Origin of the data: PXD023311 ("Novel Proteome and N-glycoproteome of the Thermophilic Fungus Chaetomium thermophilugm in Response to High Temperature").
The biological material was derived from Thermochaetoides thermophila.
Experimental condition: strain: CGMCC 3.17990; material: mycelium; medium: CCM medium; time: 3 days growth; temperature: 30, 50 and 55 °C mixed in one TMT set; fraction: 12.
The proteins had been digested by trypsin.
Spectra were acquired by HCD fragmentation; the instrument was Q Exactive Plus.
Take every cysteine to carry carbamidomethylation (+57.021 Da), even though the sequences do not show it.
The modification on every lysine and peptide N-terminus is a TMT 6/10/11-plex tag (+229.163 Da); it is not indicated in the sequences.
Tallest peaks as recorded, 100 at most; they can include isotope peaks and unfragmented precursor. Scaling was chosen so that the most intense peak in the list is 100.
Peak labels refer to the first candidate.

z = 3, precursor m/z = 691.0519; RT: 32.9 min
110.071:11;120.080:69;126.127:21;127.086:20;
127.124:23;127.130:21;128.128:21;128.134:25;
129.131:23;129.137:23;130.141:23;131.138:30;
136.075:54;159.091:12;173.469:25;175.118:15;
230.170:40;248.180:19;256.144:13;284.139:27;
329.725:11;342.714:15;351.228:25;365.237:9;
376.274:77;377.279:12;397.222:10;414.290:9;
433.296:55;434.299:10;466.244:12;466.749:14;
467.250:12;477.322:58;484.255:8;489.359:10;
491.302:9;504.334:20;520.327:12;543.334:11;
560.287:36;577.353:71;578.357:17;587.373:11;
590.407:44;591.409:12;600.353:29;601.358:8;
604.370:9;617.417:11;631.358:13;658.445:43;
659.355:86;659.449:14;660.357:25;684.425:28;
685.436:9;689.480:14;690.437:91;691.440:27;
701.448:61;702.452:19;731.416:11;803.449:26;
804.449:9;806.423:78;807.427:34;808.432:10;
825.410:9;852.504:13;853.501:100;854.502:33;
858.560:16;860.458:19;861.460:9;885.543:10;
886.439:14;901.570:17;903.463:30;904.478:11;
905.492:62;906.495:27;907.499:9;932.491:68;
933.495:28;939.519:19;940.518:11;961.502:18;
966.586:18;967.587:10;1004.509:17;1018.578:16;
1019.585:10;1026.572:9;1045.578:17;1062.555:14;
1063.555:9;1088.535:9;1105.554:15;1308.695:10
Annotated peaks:
376.274 → y1 +K
477.322 → y2 +T
590.407 → y3 +L
852.504 → y5 +M(diox)V
1026.572 → y7 +SS
577.353 → b3 +VFT
803.449 → b5 +PE
932.491 → b6 +E
1045.578 → b7 +I
120.080 → immonium F
230.170 → tag ion
126.127 → reporter ion
127.124 → reporter ion
127.130 → reporter ion
128.128 → reporter ion
128.134 → reporter ion
129.131 → reporter ion
129.137 → reporter ion
130.141 → reporter ion
131.138 → reporter ion
377.279 → y1 iso1
578.357 → b3 iso1
591.409 → y3 iso1
804.449 → b5 iso1
933.495 → b6 iso1
Top candidate: VFTPEEISSM(diox)VLTK, 90%
PTMs: dioxidation on M10
Theoretical neutral mass: 2070.1324 Da
Explained intensity: 32%
Bond coverage: 8 of 13